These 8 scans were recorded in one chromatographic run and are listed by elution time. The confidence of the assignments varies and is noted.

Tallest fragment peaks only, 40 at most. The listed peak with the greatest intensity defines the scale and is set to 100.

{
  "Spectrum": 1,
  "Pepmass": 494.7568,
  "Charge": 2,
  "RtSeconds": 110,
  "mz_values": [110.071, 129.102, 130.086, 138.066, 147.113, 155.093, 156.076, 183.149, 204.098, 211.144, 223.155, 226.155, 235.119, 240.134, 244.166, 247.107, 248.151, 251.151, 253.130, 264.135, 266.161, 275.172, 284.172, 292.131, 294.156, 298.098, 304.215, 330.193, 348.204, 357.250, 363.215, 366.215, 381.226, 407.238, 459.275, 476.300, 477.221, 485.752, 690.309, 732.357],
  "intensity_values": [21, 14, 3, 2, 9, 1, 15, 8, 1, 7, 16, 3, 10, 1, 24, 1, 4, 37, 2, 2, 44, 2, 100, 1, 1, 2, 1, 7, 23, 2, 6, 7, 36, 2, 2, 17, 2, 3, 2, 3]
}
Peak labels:
129.10  y1-18
147.11  y1
732.36  y7
485.75  parent-18^2
130.09  y1-17
275.17  y3
240.13  b2-17
Matches:
#1 QKNDVEGAK, 0.90
Elemental formula: C40H69N13O16
Precursor mass error: +0.5 ppm
Intensity explained: 8%
Bonds covered: 3 of 8
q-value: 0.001
From protein: Coiled-coil and C2 domain-containing protein 1A (CC2D1A, Q6P1N0)
Measured neutral mass: 987.499 Da
Stretches of unproven order: Q1-K2, N3-E6, G7-A8

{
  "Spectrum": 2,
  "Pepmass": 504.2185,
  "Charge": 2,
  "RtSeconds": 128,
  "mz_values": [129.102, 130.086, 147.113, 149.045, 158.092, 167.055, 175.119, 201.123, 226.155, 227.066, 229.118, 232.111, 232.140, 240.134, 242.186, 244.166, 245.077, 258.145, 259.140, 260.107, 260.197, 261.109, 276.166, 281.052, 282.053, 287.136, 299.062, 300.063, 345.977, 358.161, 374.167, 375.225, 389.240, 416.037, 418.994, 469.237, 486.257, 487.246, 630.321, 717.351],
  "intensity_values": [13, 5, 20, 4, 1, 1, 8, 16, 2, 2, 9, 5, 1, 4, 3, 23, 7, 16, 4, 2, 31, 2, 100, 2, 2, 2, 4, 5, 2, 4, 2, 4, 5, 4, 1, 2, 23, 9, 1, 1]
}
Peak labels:
147.11  y1
129.10  y1-18
130.09  y1-17
Matches:
#1 SDSDAEAQGK, 0.60
Measured neutral mass: 1006.422 Da

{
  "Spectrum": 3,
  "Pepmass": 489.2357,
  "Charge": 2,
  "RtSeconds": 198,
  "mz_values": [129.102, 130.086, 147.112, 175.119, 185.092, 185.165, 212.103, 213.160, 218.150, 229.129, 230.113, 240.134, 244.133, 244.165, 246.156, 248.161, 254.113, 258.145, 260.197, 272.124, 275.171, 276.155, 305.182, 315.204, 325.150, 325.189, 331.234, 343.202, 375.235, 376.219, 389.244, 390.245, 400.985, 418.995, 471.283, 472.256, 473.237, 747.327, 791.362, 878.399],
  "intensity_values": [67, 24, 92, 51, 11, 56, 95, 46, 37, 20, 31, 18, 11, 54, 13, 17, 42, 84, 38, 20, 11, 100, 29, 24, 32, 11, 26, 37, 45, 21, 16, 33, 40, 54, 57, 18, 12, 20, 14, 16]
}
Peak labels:
175.12  y1
878.40  y8
791.36  y7
244.13  b3
Matches:
#1 VSGQEQSSR, 0.90
Elemental formula: C37H64N14O17
Precursor mass error: -0.6 ppm
Intensity explained: 6%
Bonds covered: 4 of 8
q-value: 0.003
From protein: Protein angel homolog 2 (ANGEL2, Q5VTE6)
Measured neutral mass: 976.457 Da
Stretches of unproven order: Q4-S8

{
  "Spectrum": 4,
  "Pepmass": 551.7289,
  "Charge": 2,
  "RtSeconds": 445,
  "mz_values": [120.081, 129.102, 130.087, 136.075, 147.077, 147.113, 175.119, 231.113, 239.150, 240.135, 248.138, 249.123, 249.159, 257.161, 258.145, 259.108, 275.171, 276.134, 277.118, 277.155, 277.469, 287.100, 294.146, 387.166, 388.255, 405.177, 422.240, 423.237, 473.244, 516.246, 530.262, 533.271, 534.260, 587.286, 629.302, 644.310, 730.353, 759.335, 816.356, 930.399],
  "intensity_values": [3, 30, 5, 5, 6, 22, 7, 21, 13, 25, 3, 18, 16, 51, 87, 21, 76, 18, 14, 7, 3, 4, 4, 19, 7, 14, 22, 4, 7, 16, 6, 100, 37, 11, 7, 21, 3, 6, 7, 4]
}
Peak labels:
644.31  y8
587.29  y7
816.36  y10
175.12  y1
473.24  y5
530.26  y6
759.34  y9
930.40  y12
294.15  y7^2
287.10  b4
Matches:
#1 GDGGGDGGGGGPSR, 0.90
Elemental formula: C40H63N17O20
Precursor mass error: -0.3 ppm
Intensity explained: 10%
Bonds covered: 8 of 13
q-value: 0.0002
From protein: Ubiquitin carboxyl-terminal hydrolase 24 (USP24, Q9UPU5)
Measured neutral mass: 1101.443 Da
Stretches of unproven order: G1-D2, G10-S13

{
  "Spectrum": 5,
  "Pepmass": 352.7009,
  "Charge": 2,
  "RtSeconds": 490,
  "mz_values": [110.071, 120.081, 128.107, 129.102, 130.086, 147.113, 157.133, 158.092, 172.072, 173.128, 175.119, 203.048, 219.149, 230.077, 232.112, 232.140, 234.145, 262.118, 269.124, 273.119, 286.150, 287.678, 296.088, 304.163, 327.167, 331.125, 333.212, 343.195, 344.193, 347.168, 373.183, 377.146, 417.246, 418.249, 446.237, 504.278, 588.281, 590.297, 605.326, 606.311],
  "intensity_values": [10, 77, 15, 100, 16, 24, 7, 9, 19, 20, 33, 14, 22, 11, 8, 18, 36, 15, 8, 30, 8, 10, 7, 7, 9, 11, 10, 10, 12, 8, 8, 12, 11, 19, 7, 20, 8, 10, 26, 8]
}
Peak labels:
129.10  y1-18
234.15  y2
273.12  int. TGN
605.33  y6
147.11  y1
504.28  y5
173.13  a2
130.09  y1-17
333.21  y3
Matches:
#1 VTGNVSK, 0.99
Elemental formula: C29H53N9O11
Precursor mass error: +1.1 ppm
Intensity explained: 40%
Bonds covered: 5 of 6
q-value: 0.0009
From protein: Replication factor C subunit 1 (RFC1, P35251)
Measured neutral mass: 703.387 Da
Stretches of unproven order: G3-N4

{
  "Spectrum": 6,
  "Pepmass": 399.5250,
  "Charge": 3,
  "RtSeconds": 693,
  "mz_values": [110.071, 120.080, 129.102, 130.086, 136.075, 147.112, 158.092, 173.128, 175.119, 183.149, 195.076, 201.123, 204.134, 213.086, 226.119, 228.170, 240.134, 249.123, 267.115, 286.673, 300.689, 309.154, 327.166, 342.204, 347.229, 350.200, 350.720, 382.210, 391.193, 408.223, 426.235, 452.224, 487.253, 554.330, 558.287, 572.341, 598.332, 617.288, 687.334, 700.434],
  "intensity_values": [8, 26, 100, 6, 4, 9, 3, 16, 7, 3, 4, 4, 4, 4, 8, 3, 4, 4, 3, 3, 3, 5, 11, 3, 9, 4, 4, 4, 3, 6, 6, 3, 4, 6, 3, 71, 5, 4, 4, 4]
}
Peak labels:
327.17  b4
110.07  imm(H)
175.12  y1
309.15  b4-18
136.08  imm(Y)
158.09  y1-17
Matches:
#1 ASAPYNHHGSR, 0.60
Measured neutral mass: 1195.553 Da

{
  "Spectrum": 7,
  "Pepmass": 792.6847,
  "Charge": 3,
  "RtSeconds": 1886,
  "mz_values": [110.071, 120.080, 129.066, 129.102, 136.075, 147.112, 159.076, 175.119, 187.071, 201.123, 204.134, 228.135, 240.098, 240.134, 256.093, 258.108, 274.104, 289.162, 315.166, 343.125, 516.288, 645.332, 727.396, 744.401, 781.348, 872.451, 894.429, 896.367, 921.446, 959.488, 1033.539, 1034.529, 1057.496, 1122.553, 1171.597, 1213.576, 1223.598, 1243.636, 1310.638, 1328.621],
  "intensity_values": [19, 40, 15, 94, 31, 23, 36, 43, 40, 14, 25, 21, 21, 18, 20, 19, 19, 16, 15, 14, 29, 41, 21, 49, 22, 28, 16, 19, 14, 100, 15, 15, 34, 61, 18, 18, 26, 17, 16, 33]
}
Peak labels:
129.10  y1-18
120.08  imm(F)
204.13  y2
147.11  y1
727.40  b6
896.37  y8
315.17  y3-18
Matches:
#1 KLVEEQFSSSSEEGDEDFEGK, 0.60
Measured neutral mass: 2375.032 Da

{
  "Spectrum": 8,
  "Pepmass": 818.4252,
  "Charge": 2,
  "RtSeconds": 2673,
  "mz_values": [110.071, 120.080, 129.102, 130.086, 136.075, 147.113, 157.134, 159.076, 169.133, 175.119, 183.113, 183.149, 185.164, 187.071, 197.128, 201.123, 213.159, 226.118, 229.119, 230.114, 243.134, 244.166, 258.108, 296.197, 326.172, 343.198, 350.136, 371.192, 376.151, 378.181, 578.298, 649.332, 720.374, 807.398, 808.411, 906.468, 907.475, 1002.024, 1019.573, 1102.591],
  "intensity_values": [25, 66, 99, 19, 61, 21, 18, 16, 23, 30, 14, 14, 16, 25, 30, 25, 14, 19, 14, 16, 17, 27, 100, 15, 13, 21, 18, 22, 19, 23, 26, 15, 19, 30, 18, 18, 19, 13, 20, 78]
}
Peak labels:
258.11  b3
129.10  y1-18
1102.59  y11
136.08  imm(Y)
807.40  y8
197.13  int. PV
578.30  y5
187.07  b2
201.12  y2-17
378.18  y3
169.13  int. PV-28
371.19  b4
147.11  y1
343.20  a4
907.48  y9+i
720.37  y7
130.09  y1-17
906.47  y9
159.08  a2
230.11  a3
296.20  int. PVV
649.33  y6
Matches:
#1 ADALYPVVSAASIC[Carbamidomethyl]AK, 0.99
Elemental formula: C72H118N18O23S
Precursor mass error: +1.3 ppm
Intensity explained: 66%
Bonds covered: 11 of 15
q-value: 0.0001
From protein: Ribonuclease H2 subunit A (RNASEH2A, O75792)
Measured neutral mass: 1634.836 Da
Stretches of unproven order: A1-D2, P6-V7, S12-I13, C14-A15

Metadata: The sample was obtained from Homo sapiens. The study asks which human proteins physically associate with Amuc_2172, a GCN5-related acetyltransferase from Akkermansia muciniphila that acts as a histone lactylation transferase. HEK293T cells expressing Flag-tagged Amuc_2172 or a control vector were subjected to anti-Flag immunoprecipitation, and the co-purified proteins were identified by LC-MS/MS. Sample conditions: strain: HEK293T; material: cells; genotype: overexpression of Flag-tagged Amuc_2172; treatment: bait: Flag-Amuc_2172; extract: anti-Flag immunoprecipitation. Protein cleavage by trypsin. Note that the data were acquired on Orbitrap Fusion Lumos with HCD fragmentation.